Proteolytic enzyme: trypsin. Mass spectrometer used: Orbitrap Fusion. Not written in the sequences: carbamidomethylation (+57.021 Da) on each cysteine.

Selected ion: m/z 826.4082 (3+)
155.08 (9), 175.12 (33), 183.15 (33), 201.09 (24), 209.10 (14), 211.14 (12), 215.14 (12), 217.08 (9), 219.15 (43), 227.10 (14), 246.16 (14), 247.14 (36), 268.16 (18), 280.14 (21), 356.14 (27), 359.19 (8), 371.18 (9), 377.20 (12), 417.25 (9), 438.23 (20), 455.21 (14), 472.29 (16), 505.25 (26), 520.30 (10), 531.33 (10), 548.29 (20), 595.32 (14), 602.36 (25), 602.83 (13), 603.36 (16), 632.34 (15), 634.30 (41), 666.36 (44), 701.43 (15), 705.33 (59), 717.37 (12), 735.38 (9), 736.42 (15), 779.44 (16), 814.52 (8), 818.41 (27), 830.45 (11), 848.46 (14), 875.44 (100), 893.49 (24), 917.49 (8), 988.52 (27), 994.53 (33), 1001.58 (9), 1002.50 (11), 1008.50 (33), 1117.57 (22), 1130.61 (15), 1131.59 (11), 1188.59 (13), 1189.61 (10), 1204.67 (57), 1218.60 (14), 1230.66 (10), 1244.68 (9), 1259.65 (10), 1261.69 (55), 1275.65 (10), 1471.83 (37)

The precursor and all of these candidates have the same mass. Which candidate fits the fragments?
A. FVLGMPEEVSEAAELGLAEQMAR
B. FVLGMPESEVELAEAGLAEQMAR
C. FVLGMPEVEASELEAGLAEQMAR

A; FVLGMPEEVSEAAELGLAEQMAR.

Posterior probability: 99%
Assigned peaks: {"y1": 175.12, "y2": 246.16, "y3": 377.20, "y4": 505.25, "y5": 634.30, "y6": 705.33, "y7": 818.41, "y8": 875.44, "y9": 988.52, "y10": 1117.57, "y12": 1259.65, "b2": 247.14, "b4": 417.25, "b5": 548.29, "b9": 1002.50, "a2": 219.15, "a5": 520.30, "int PEE": 356.14, "int PEEV": 455.21}
Probably co-isolated: AHAPGTVTLCPLGPLTNIATAFTR, charge 3, m/z 827.10; its peaks: b2 209.10, b3 280.14, y6 666.36, y7 779.44, b9 848.46, y8 893.49, y9 994.53, b10 1008.50, y11 1204.67, y12 1261.69, b13 1275.65, y14 1471.83